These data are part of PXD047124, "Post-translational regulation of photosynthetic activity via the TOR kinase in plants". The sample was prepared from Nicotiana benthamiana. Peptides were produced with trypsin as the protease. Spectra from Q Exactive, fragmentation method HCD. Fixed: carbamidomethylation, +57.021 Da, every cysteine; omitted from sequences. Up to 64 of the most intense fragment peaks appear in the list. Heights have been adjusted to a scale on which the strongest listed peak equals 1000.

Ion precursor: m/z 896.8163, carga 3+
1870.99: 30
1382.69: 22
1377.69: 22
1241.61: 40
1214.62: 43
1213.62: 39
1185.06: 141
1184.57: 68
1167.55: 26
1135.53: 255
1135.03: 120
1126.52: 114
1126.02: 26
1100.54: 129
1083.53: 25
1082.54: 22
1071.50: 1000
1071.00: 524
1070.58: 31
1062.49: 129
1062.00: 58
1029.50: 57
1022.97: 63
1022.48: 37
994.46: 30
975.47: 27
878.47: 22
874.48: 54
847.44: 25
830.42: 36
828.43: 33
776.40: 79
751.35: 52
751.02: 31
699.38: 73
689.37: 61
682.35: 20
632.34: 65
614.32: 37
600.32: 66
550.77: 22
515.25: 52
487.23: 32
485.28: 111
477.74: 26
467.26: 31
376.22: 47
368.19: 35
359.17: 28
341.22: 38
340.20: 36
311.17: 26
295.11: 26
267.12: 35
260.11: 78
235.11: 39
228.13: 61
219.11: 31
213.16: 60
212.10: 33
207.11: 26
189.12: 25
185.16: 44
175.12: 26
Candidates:
  VLYLGAASGTTVSHVSDLVGPGGVVYAV, probability 60%
Measured neutral mass: 2687.427 Da
Fragment ions:
b2	213.16
b3	376.22
a2	185.16
b19	1870.99
y2	189.12
y18 2+	878.47